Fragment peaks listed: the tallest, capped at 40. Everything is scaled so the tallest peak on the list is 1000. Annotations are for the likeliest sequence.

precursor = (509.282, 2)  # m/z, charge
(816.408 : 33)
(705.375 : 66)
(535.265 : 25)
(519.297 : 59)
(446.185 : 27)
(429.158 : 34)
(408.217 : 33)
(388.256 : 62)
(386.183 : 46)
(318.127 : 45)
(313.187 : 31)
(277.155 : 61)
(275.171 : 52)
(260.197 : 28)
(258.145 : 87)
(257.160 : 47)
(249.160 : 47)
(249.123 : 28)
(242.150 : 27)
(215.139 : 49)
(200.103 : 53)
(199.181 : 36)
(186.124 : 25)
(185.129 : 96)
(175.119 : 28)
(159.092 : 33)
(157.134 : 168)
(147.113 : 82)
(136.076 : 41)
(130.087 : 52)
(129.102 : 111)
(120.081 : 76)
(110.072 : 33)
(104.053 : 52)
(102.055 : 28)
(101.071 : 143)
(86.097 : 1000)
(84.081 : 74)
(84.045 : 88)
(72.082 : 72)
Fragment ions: 86.097 L/I immonium | 157.134 a2 | 101.071 Q immonium | 129.102 y1-H2O | 185.129 b2 | 84.045 Q-NH3 immonium | 258.145 y2-NH3 | 147.113 y1 | 84.081 K-NH3 immonium | 705.375 y5 | 388.256 y3 | 519.297 y4 | 200.103 int. AQ | 275.171 y2 | 104.053 M immonium | 130.087 y1-NH3 | 257.160 y2-H2O | 386.183 int. AQW | 318.127 int. WM | 816.408 y6-NH3 | 159.092 W immonium | 313.187 b3 | 242.150 int. IQ | 446.185 int. QWM
Candidates, best first:
- IAQWMIQK, high, 99%
PTMs: none | Chemical formula: C47H76N12O11S | Monoisotopic mass: 1016.5477 Da | Bonds covered: 6 of 7 | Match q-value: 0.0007 | Measured neutral mass: 1016.549 Da

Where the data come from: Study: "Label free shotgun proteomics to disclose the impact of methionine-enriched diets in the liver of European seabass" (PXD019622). Sample species: Dicentrarchus labrax. Sample conditions: material: liver; time: 85 days of feeding. Digestion: trypsin. Mass spectrometer used: Q Exactive.